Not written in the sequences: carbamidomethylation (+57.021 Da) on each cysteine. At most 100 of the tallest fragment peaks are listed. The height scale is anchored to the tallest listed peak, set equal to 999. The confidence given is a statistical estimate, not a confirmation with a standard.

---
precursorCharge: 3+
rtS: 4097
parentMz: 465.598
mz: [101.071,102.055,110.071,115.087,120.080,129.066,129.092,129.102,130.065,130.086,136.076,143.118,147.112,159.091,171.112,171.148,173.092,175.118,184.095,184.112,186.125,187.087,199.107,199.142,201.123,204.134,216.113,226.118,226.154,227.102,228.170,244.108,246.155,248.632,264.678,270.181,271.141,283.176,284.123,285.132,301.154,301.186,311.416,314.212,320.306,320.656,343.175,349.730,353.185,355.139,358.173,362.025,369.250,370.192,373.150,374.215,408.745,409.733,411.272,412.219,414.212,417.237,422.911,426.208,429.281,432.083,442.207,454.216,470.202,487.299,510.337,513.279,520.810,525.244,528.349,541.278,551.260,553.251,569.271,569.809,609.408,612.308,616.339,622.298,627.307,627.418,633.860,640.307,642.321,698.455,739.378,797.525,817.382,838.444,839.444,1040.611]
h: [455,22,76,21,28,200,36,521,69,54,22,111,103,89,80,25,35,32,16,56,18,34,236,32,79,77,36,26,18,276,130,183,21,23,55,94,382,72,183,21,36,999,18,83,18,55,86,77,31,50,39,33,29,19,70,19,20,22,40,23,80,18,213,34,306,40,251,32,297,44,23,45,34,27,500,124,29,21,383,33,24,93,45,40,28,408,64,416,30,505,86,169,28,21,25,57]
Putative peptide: GAPEGWVAVVKPGK
ID confidence: almost certain
Modifications: none | Calculated mass: 1393.7718 Da | Backbone bonds with an ion: 11 of 13 | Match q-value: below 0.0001 | Protein's organism: Bacillus atrophaeus | Measured neutral mass: 1393.772 Da | Residues whose order the peaks leave open: G1-A2, G5-W6
Explained peaks:
y(3) 301.186
y(1)-18 129.102
y(7) 698.455
y(5) 528.349
a(2) 101.071
int PEGWVA 640.307
y(6) 627.418
int PEGWV 569.271
y(4) 429.281
int PEGW 470.202
int PE 227.102
int PE-28 199.107
y(12)(3+) 422.911
b(2) 129.066
int GW 244.108
int PEG 284.123
y(8) 797.525
int VK 228.170
int VA-28 143.118
y(1) 147.112
int VAV 270.181
imm(W) 159.091
int GWV 343.175
y(6)(2+) 314.212
int VA 171.112
int GWVA 414.212
y(2) 204.134
y(7)(2+) 349.730
y(3)-18 283.176
int EGW 373.150
y(12)(2+) 633.860
y(5)(2+) 264.678
y(1)-17 130.086
int EGW-18 355.139
y(4)-18 411.272
int GW-28 216.113
y(10)(2+) 520.810
int VV 199.142
int VAVV 369.250
b(3) 226.118
int VV-28 171.148
imm(E) 102.055
y(2)-18 186.125
int KP 226.154

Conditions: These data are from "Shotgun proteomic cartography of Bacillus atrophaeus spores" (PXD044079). Sampled organism(s): Bacillus atrophaeus ATCC 9372. Sample details: strain: ATCC 9372; material: spores; extract: SDS-PAGE single band, trypsin digest. The protein sample was treated with trypsin for digestion. Recorded on Q Exactive HF.